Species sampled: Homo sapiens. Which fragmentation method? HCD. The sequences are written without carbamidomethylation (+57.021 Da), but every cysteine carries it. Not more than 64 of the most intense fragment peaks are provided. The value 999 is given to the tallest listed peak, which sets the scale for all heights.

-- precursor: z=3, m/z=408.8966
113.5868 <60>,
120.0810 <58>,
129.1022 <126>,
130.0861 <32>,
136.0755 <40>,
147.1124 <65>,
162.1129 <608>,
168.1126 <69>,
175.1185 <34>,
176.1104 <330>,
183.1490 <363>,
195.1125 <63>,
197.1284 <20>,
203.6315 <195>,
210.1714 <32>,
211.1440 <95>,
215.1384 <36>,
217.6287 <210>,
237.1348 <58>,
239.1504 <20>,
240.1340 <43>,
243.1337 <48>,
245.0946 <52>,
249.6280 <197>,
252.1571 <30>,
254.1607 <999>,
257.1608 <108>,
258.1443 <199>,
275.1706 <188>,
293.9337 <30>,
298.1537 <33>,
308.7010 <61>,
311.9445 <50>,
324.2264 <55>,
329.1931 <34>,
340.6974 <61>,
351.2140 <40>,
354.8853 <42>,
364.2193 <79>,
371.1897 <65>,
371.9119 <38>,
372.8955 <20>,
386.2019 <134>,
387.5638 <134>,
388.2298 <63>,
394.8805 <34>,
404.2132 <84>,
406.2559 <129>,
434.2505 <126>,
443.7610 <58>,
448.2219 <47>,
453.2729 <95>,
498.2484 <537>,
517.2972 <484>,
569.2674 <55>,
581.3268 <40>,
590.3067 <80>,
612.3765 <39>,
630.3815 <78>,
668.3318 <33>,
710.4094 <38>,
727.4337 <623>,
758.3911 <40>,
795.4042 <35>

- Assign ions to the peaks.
  129.10 [y1-H2O], 130.09 [y1-NH3], 147.11 [y1], 176.11 [b3²⁺], 183.15 [int PI-CO], 195.11 [int PP], 211.14 [int PI], 215.14 [int LE-CO], 237.13 [b2-NH3], 243.13 [int LE], 245.09 [int PM(+15.99)], 249.63 [b4²⁺], 254.16 [b2], 257.16 [y2-H2O], 258.14 [y2-NH3], 275.17 [y2], 298.15 [b5²⁺], 324.23 [int PIL], 351.21 [b3], 364.22 [y6²⁺], 371.19 [int LEQ], 386.20 [y3-H2O], 387.56 [precursor-CH4SO³⁺], 404.21 [y3], 434.25 [b4-CH4SO], 453.27 [int PILE], 498.25 [b4], 517.30 [y4], 581.33 [int PILEQ], 612.38 [y5-H2O], 630.38 [y5], 710.41 [y6-NH3], 727.43 [y6]

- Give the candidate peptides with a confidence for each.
  RPPM(+15.99)PILEQK
Confidence: very high

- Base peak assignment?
  The m/z 254.1607 peak is b2, meaning the first 2 residues (RP), charge 1+.

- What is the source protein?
  Collagen alpha-1(XX) chain (COL20A1, Q9P218), residues 1218 to 1227.